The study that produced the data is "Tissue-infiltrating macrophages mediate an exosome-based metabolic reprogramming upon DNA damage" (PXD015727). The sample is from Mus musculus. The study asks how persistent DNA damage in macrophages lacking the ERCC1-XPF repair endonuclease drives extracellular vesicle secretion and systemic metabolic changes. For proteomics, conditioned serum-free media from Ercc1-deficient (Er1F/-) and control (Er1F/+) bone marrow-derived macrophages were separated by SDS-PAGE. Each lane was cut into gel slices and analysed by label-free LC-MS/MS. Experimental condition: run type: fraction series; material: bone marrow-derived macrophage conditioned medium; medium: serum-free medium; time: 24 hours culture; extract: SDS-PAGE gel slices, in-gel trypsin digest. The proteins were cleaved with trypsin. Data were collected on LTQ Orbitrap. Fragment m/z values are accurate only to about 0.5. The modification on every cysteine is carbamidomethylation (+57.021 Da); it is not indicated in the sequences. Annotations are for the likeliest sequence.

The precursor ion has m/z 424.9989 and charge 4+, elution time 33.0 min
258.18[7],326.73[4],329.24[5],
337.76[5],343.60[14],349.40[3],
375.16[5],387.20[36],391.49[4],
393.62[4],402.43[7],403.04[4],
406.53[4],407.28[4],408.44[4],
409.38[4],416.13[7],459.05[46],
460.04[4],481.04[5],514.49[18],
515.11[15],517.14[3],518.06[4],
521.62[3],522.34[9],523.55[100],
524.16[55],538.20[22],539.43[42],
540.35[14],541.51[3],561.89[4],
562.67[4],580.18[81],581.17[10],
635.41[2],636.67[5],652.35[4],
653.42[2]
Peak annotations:
459.05 → y4
580.18 → y10^2
514.49 → y13^3 +LLR
539.43 → b4
343.60 → b5^2 +F
522.34 → b4-NH3
387.20 → b6^2 or y10^3
460.04 → y4 M+1
540.35 → b4 M+1
ID: RLLRFSSQIHNLGR
ID confidence: 45%